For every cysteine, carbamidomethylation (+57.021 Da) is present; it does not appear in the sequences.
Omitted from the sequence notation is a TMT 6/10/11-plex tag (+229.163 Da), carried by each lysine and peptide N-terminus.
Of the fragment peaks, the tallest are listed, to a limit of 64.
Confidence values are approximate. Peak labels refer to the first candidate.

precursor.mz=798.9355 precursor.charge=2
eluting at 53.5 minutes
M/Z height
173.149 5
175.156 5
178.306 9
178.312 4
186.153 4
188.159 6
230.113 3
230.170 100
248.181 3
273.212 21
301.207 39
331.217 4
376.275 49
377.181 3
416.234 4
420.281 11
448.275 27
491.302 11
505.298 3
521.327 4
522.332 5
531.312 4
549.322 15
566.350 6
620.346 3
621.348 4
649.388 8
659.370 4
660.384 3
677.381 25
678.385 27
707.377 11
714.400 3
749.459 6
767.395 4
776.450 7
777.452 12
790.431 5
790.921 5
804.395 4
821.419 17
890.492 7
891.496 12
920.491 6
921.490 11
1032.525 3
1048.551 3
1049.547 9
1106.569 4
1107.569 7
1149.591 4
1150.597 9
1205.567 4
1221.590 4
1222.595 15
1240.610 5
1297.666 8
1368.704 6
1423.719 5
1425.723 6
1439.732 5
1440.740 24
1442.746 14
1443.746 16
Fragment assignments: tag ion at 230.170; y1 at 376.275; b1 at 301.207; b2 at 448.275; b4 at 677.381; a1 at 273.212; y5 at 821.419; b3 at 549.322; y4 at 707.377; a2 at 420.281; y2 at 491.302; a4 at 649.388; b5 at 776.450; b6 at 890.492; y6 at 920.491; y8 at 1149.591; a3 at 521.327; b3-18 at 531.312; b8 at 1106.569; y5-17 at 804.395; b9 at 1221.590; b4-18 at 659.370; FTQ internal at 377.181; y3 at 620.346; y7 at 1048.551; TQ internal at 230.113
Peptide call: AFTQVNSEDK (confidence 99%)
Modifications: only the fixed ones | Molecular formula: C64[13C]8H115N15[15N]2O23 | Calculated mass: 1595.8561 Da | Precursor mass error: +0.2 ppm | Share of listed intensity explained: 58% | Bonds covered: 9 of 9 | Taxon: Mus musculus | Termini: one end was not made by the enzyme

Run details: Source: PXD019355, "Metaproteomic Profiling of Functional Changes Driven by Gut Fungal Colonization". Sample source (organism): Mus musculus. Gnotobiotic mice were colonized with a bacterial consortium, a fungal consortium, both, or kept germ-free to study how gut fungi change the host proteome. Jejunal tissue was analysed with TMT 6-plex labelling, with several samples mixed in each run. Recorded for this sample: material: jejunal tissue. Proteins were subjected to digestion with trypsin. The instrument in this experiment was Orbitrap Fusion Lumos; ions were fragmented by HCD.